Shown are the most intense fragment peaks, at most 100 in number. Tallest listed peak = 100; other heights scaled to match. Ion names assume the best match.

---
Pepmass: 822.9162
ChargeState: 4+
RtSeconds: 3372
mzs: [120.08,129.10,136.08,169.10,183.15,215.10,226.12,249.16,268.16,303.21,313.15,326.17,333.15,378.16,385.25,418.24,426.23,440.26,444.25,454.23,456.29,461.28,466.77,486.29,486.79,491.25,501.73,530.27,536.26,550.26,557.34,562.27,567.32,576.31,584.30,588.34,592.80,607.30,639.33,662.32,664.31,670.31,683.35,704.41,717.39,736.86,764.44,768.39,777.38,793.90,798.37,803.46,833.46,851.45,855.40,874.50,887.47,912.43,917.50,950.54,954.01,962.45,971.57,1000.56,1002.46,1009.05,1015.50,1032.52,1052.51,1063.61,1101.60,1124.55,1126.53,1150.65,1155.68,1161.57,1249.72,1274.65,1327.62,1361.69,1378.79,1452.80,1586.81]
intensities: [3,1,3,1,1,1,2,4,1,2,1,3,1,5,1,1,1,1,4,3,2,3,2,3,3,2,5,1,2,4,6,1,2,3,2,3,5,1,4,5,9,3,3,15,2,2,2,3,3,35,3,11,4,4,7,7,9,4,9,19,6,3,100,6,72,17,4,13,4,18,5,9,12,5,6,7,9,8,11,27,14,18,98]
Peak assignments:
  461.28 y(3)
  576.31 y(4)
  917.50 y(7)
  1032.52 y(8)
  1161.57 y(9)
  1274.65 y(10)
  1361.69 y(11)
  1586.81 y(13)
  793.90 y(13)^2+
  662.32 b(6)
  1002.46 b(9)
  501.73 b(9)^2+
  550.26 b(10)^2+
  1327.62 b(12)
  664.31 b(12)^2+
  129.10 y(1)-H2O
  444.25 y(3)-NH3
  1015.50 y(8)-NH3
  736.86 y(12)-NH3^2+
  226.12 int PQ
  313.15 int PQS
  326.17 int PID
  378.16 int DVY
  426.23 int IPQS
  454.23 int ENPI
  491.25 int IDVY
  120.08 imm F
  136.08 imm Y
Possible identities:
1. FGDSVRPENPIDVYIPQSLEDLEVDWKK - high, 90%
PTMs: none | Chemical formula: C149H226N36O48 | Monoisotopic mass: 3287.6350 Da | Precursor error: +0.2 ppm | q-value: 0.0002 | From protein: Small ribosomal subunit protein uS10 domain-containing protein (PPAR00522_LOCUS13514, A0A7S0V288) | Residues: 165-192 | Observed mass: 3287.636 Da | Residues the ladder does not order: F1-R6, P7-N9, I11-D12, V13-I15, P16-Q17, L22-V24, W26-K28

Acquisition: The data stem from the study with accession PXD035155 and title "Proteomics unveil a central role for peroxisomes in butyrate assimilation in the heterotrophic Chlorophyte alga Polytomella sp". Sample from Polytomella sp. SAG 198.80. Sample conditions: strain: SAG 198.80; material: cells; medium: HAP medium with acetate (1 gC/L); time: exponential growth phase. enzyme=trypsin. The data come from Q Exactive HF.